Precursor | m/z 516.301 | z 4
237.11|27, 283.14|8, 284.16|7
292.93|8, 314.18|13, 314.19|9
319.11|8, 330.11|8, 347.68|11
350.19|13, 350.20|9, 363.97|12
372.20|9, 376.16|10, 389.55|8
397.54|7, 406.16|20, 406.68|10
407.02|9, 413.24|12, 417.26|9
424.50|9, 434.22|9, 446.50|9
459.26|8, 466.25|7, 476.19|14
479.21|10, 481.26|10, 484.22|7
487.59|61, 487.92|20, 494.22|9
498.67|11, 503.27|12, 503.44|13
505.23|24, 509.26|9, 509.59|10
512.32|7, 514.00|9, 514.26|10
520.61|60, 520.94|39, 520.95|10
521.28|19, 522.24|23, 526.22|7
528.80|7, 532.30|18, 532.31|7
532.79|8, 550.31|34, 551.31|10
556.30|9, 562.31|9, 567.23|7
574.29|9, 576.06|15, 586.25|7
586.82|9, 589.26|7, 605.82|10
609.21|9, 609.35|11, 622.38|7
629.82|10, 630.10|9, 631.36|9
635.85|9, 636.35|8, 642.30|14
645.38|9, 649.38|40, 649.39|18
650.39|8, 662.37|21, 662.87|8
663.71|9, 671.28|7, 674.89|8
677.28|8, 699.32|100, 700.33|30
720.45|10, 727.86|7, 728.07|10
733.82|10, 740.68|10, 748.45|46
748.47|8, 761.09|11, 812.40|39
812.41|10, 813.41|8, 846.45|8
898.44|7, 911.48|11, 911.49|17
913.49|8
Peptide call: KGLIDTALKTANAGYLTRR
ID confidence: very weak
Competing matches: n/a
Annotated peaks:
m/z 699.32: b7
m/z 812.40: b8
m/z 521.28: b10++
m/z 649.38: b13++
m/z 748.45: y6-NH3
m/z 509.26: b5-H2O
m/z 700.33: b7 iso1

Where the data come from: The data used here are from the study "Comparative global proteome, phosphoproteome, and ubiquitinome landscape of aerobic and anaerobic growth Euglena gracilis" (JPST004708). The sample comes from Euglena gracilis. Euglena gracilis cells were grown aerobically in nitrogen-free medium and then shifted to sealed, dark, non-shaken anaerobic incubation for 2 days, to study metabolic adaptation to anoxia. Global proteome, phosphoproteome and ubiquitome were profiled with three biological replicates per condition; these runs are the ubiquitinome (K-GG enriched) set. Experimental condition: strain: NIES-48; material: cells; treatment: aerobic; medium: nitrogen-free modified Cramer-Myers medium pH 3.5; extract: K-epsilon-GG ubiquitin remnant peptide enrichment; method: timsTOF HT, 60 min gradient, DDA. The peptides result from digestion with trypsin. Expect fragment mass errors of up to 0.5 m/z.